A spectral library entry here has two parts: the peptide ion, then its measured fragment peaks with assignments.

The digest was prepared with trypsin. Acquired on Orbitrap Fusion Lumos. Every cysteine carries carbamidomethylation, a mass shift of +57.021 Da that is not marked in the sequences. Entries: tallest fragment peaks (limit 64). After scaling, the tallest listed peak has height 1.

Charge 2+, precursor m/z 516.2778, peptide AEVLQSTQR
101.071 0.31 <imm. Q>
102.055 0.07 <imm. E>
104.053 0.05
110.071 0.10
129.102 0.15
133.043 0.09
136.075 0.06
155.081 0.07
173.092 0.34 <a2>
175.119 0.16 <y1>
184.108 0.97
185.164 0.17
187.090 0.12
201.087 0.78 <b2>
204.134 0.10
213.159 0.06
215.139 0.04
232.111 0.37
233.094 0.04
242.150 0.08
243.133 0.09
246.128 0.05
260.106 0.16
267.108 0.05
272.168 0.06
282.145 0.04 <b3-H2O>
300.155 0.45 <b3>
303.178 0.05 <y2>
312.155 0.16
314.179 0.06
315.165 0.12
332.192 0.15
344.130 0.06
350.217 0.07
371.192 0.04
389.148 0.13
403.164 0.14
403.227 0.29
415.163 0.05
442.230 0.04
460.179 0.09
474.268 0.34
491.256 0.52 <y4>
507.773 0.04
553.320 0.19
573.335 0.25
601.305 0.05 <y5-H2O>
602.290 0.18 <y5-NH3>
619.315 0.86 <y5>
644.371 0.42
676.855 0.07
682.361 0.20
715.377 0.05 <y6-NH3>
732.398 1.00 <y6>
755.404 0.13
773.413 0.73
791.377 0.12
819.420 0.62
831.466 0.60 <y7>
904.455 0.22
932.506 0.10
1158.610 0.06
1255.668 0.14
1353.718 0.12
Confidence: almost certain

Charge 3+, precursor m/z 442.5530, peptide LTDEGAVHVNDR
102.054 0.04 <imm. E>
110.071 0.17 <imm. H>
120.080 0.05
125.107 0.04
129.065 0.03 <internal-GA>
129.102 0.12
130.085 0.05
131.117 0.03
141.102 0.03
142.122 0.13
147.112 0.10
152.107 0.07
171.077 0.05
175.119 0.27 <y1>
181.060 0.03
187.071 0.03 <internal-EG>
187.144 0.20 <a2>
189.086 0.07 <internal-TD-CO>
199.070 0.04 <internal-TD-H2O>
204.134 0.03
209.140 0.07 <internal-VH-CO>
215.138 0.06 <b2>
217.081 0.21 <internal-TD>
227.065 0.03 <internal-DE-H2O>
237.134 0.10 <internal-VH>
245.076 0.10 <internal-DE>
258.107 0.04 <internal-EGA>
267.148 0.03
268.151 0.05
272.171 0.29
290.146 0.03 <y2>
294.181 0.03
295.183 0.03
302.098 0.20 <internal-DEG>
317.217 0.03
345.140 0.03
367.154 0.03
373.134 0.07 <internal-DEGA>
385.174 0.03
387.162 0.03 <y3-NH3>
395.153 0.02
404.187 0.18 <y3>
405.714 0.03 <y7++>
420.705 0.04
452.205 0.03
466.204 0.04 <internal-HVND>
503.256 0.39 <y4>
524.194 0.04
542.244 0.04
581.255 0.03
623.287 0.05 <y5-NH3>
640.314 1.00 <y5>
665.351 0.05
692.287 0.04
710.302 0.03
716.356 0.03
739.382 0.37 <y6>
785.376 0.03
787.352 0.05
810.425 0.08 <y7>
867.442 0.40 <y8>
978.470 0.09 <y9-H2O>
996.480 0.07 <y9>
1111.507 0.10 <y10>
Confidence: almost certain